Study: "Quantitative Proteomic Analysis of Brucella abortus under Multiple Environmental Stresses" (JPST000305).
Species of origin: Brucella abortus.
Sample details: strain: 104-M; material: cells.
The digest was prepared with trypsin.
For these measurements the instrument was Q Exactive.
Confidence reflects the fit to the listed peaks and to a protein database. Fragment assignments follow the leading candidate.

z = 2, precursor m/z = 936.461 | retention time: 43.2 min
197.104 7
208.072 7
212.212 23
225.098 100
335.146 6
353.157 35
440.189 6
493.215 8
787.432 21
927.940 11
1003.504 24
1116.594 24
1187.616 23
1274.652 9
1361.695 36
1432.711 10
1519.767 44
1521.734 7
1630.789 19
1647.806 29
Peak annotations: y7 at 787.432, y9 +TD at 1003.504, y10 +L at 1116.594, y11 +A at 1187.616, y12 +S at 1274.652, y13 +S at 1361.695, y14 +A at 1432.711, y15 +S at 1519.767, y16 +Q at 1647.806, b2 +SH at 225.098, b3 +Q at 353.157, b4 +S at 440.189, y16-NH3 at 1630.789, b3-H2O at 335.146, b5-H2O at 493.215, a2 at 197.104, precursor-NH3++ at 927.940
Peptide: SHQSASSALTDEEIAGLR [confident, 99%]
Mods: none
Monoisotopic mass: 1870.9021 Da
Explained intensity: 92%
Cleavages seen: 9 of 17
Protein match: Hypothetical polysaccharide accessory transport protein (BruAb2_0100, Q579Y3)
Residues: 58-75
Species: Brucella abortus
Precursor neutral mass: 1870.907 Da
Residues the ladder does not order: S1-H2, T10-D11, E12-R18